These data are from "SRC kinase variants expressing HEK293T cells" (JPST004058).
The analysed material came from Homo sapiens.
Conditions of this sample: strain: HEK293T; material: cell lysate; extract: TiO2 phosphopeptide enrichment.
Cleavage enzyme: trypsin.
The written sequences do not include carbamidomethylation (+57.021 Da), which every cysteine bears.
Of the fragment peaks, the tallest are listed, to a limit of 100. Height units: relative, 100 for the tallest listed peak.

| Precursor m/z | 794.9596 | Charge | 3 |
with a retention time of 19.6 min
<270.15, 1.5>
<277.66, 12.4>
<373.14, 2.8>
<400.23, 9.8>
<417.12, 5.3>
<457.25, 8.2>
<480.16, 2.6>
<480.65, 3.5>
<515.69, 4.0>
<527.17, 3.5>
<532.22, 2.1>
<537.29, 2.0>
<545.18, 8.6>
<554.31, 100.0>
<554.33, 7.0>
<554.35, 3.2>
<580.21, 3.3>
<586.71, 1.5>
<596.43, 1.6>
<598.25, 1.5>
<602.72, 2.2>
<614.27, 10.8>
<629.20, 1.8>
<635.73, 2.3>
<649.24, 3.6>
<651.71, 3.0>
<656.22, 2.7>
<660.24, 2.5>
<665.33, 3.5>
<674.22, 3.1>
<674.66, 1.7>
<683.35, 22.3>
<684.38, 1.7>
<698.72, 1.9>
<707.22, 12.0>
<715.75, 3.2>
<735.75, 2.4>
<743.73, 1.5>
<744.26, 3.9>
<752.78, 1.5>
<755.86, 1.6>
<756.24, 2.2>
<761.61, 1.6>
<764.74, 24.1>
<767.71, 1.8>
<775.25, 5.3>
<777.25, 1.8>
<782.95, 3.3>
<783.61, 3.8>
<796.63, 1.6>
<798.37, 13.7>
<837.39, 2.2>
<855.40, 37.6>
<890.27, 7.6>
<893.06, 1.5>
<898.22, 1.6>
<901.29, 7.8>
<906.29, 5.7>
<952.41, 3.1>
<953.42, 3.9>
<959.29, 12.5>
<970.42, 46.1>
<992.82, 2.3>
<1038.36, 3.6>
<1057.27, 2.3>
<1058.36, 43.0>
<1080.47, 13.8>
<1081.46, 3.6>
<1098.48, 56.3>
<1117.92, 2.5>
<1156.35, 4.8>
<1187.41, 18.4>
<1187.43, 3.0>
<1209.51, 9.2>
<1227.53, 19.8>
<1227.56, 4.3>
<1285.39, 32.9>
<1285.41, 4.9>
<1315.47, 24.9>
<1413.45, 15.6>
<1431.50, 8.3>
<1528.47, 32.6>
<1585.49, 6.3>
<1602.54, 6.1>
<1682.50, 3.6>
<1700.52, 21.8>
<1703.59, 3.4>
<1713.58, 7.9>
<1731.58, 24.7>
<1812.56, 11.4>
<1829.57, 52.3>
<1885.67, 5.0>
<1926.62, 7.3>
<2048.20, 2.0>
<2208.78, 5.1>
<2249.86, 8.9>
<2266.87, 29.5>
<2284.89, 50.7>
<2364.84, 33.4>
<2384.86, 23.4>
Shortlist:
1. MREDY[Phospho]DS[Phospho]VEQDGDEPGPQR (prob. 0.99)
PTMs: phosphorylation on Y5 and phosphorylation on S7
Molecular formula: C89H137N27O44P2S
Error: +2.6 ppm
Matched intensity: 72%
Cleavages seen: 13 of 18
Species: Homo sapiens
Precursor neutral mass: 2381.857 Da
Fragment matches: y5 2+ (277.66); y3 (400.23); DGDE internal (417.12); y4 (457.25); b7-H3PO4 2+ (480.16); b4 (532.22); y5 (554.31); y11 2+ (614.27); y6-H2O (665.33); y6 (683.35); b10 2+ (707.22); b11-H3PO4 2+ (715.75); b12-H3PO4 2+ (744.26); b11-NH3 2+ (756.24); b11 2+ (764.74); b5 (775.25); y7 (798.37); y8-H2O (837.39); y8 (855.40); b6 (890.27); b14-H2O 2+ (906.29); y9-H2O (952.41); b7-H3PO4 (959.29); y9 (970.42); b7 (1057.27); b8-H3PO4 (1058.36); y10-H2O (1080.47); y10-NH3 (1081.46); y10 (1098.48); b8 (1156.35); b9-H3PO4 (1187.41); y11-H2O (1209.51); y11 (1227.53); b9 (1285.39); b10-H3PO4 (1315.47); b10 (1413.45); b11 (1528.47); b12 (1585.49); b13-H3PO4 (1602.54); b13-H2O (1682.50); b13 (1700.52); b14-H3PO4 (1731.58); b14-NH3 (1812.56); b14 (1829.57); b16-H3PO4 (1885.67); b15 (1926.62)